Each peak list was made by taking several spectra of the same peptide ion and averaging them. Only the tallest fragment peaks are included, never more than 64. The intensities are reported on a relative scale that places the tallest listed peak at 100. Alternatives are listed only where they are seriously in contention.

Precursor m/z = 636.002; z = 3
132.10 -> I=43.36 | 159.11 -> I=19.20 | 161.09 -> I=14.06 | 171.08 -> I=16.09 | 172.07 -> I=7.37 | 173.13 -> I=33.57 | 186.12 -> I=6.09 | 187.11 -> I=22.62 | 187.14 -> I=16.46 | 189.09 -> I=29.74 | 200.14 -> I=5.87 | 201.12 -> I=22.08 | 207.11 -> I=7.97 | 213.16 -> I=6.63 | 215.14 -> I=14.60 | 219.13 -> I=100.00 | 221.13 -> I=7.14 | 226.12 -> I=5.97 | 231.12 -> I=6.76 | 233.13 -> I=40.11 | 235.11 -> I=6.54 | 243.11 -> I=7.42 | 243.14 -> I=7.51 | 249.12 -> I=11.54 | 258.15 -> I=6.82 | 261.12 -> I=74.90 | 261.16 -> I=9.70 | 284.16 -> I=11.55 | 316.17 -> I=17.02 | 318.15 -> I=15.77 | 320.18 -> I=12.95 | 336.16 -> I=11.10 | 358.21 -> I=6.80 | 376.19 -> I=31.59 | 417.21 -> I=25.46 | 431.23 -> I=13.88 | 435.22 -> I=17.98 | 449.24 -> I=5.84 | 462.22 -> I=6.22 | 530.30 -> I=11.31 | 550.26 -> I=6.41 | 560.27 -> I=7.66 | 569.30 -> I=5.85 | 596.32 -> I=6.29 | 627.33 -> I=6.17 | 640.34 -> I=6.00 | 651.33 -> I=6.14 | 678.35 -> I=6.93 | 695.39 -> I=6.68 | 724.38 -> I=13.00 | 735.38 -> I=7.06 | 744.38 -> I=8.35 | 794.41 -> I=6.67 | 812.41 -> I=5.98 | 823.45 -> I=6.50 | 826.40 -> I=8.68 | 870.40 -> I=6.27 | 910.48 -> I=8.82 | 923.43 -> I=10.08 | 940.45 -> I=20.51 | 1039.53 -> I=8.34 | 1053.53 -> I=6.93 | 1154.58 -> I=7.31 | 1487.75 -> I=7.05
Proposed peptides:
1. VSFTIESGAKGPAAGNVTSL: 90%
PTMs: none
Theoretical neutral mass: 1904.9844 Da
Bond coverage: 6 of 19
Source protein: Cold shock protein CspA (cspA, P0A9X9)
Protein positions: 51-70
Species: Escherichia coli
Fragment ions:
219.13 → y2
132.10 → y1
417.21 → b4-H2O
187.11 → b2
201.12 → y2-H2O
159.11 → a2
435.22 → b4
316.17 → b3-H2O
318.15 → int(SFT-H2O)
320.18 → y3
530.30 → b5-H2O
336.16 → int(SFT)
744.38 → b16++
243.11 → int(AGN)
1487.75 → b16
678.35 → b15-H2O++
226.12 → int(GPA)
449.24 → int(SFTI)

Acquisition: Sample species: Escherichia coli. Peptides were fragmented with HCD.